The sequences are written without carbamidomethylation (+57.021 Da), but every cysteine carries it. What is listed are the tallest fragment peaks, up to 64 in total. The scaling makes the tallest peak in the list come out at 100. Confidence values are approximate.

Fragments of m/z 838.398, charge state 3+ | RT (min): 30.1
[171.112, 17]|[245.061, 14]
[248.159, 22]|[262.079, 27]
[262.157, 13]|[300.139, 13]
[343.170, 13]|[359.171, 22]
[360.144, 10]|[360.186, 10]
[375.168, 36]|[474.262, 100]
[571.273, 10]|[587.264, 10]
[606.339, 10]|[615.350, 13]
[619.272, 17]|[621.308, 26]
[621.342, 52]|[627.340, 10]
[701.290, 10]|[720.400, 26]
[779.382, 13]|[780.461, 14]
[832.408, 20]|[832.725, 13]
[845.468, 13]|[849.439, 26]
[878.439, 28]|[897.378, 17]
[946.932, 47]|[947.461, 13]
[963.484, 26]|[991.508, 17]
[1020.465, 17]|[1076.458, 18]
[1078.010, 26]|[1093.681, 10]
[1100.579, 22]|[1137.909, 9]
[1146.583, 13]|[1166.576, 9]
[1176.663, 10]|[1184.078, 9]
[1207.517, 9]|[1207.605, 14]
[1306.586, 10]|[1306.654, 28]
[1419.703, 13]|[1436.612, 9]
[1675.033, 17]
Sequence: NM[Oxidation]IPFDQMTIDDLNEVFPETK (80%); alternatively NMIPFDQM[Oxidation]TIDDLNEVFPETK (10%)
Localization is not certain.
Protein match: ATP synthase peripheral stalk subunit d, mitochondrial (Atp5pd, P31399) | Residues: 124-144 | Observed mass: 2512.172 Da
Peaks accounted for for the leading candidate: {"b2-NH3+": 245.061, "y2+": 248.159, "b3+": 375.168, "y4+": 474.262, "y6+": 720.400, "y7-NH3+": 832.408, "parent-NH3+++": 832.725, "y7+": 849.439, "y8+": 963.484, "b9-H2O+": 1076.458, "y12+": 1419.703}

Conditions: Material from Rattus rattus was analysed. Purified rat megalin preparation analysed by LC-MS/MS on a TripleTOF 5600. Conditions of this sample: extract: purified megalin with co-purified proteins. The digesting enzyme was trypsin. Data acquired on TripleTOF 5600.